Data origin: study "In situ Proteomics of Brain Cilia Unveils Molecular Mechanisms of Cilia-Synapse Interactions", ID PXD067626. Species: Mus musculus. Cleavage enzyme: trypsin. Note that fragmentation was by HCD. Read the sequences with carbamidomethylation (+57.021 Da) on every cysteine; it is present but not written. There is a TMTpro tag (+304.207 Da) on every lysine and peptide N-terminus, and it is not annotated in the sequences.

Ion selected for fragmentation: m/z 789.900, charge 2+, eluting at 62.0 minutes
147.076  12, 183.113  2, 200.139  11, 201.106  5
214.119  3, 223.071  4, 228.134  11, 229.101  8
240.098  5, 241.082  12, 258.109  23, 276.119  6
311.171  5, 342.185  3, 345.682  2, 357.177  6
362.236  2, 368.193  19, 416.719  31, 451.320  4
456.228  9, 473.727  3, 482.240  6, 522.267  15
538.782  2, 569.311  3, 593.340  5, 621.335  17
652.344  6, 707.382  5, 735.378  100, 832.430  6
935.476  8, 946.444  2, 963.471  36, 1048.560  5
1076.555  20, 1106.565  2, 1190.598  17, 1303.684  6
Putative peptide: GCVNPMINIEQ (99%)
Modified residues: only the fixed ones
Calculated mass: 1577.7866 Da
Matched intensity: 78%
Protein: Cleavage stimulation factor subunit 3 (Cstf3, Q99LI7)
Residues: 175-185
Protein's organism: Mus musculus
Peptide ends: one end was not made by the enzyme
Order not shown by the fragments: none
Ions assigned: 147.076 -> y(1) | 276.119 -> y(2) | 362.236 -> b(1) | 522.267 -> b(2) | 621.335 -> b(3) | 735.378 -> b(4) | 832.430 -> b(5) | 963.471 -> b(6) | 1076.555 -> b(7) | 1190.598 -> b(8) | 1303.684 -> b(9) | 258.109 -> y(2)-H2O | 946.444 -> b(6)-NH3 | 593.340 -> a(3) | 707.382 -> a(4) | 935.476 -> a(6) | 1048.560 -> a(7) | 200.139 -> internal IN-CO | 201.106 -> internal PM-CO | 214.119 -> internal VN | 228.134 -> internal IN | 229.101 -> internal PM | 311.171 -> internal VNP | 342.185 -> internal PMI | 357.177 -> internal NIE | 456.228 -> internal NPMI | 569.311 -> internal PMINI